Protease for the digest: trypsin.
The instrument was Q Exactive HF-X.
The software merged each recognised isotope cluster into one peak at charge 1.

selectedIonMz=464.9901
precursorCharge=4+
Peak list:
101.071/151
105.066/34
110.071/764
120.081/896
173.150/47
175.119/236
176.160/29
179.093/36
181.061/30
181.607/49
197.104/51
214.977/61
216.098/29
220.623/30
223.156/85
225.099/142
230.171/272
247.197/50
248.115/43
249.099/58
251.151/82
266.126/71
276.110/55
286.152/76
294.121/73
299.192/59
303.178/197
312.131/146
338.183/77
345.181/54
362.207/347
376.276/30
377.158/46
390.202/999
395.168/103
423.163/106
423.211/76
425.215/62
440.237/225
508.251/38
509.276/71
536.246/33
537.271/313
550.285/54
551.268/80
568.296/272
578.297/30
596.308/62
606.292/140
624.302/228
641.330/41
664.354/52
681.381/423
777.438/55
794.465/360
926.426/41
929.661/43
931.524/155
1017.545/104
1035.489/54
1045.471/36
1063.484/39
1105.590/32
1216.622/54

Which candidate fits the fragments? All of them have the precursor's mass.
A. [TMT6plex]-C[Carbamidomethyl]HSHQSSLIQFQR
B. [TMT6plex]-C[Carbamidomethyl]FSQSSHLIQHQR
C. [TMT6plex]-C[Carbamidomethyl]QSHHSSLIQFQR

[TMT6plex]-C[Carbamidomethyl]FSQSSHLIQHQR, option B. Series b and y, matched ions: 4 for A, 14 for B and 4 for C.

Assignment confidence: 99%
Fragment matches: 101.071 imm Q | 110.071 imm H | 120.081 imm F | 175.119 y1 | 197.104 SH-CO internal | 216.098 SQ internal | 220.623 y3(2+) | 223.156 HL-CO internal | 225.099 SH internal | 230.171 intact tag | 251.151 HL internal | 266.126 QH internal | 286.152 y2-NH3 | 294.121 SSH-H2O internal | 303.178 y2 | 312.131 SSH internal | 338.183 SHL internal | 362.207 a1 | 390.202 b1 | 423.211 y3-NH3 | 425.215 SSHL internal | 440.237 y3 | 509.276 a2 | 537.271 b2 | 550.285 y4-H2O | 551.268 y4-NH3 | 568.296 y4 | 596.308 a3 | 606.292 b3-H2O | 624.302 b3 | 664.354 y5-NH3 | 681.381 y5 | 777.438 y6-NH3 | 794.465 y6 | 926.426 b6 | 931.524 y7 | 1035.489 a7 | 1045.471 b7-H2O | 1063.484 b7 | 1105.590 y9 | 1216.622 y10-NH3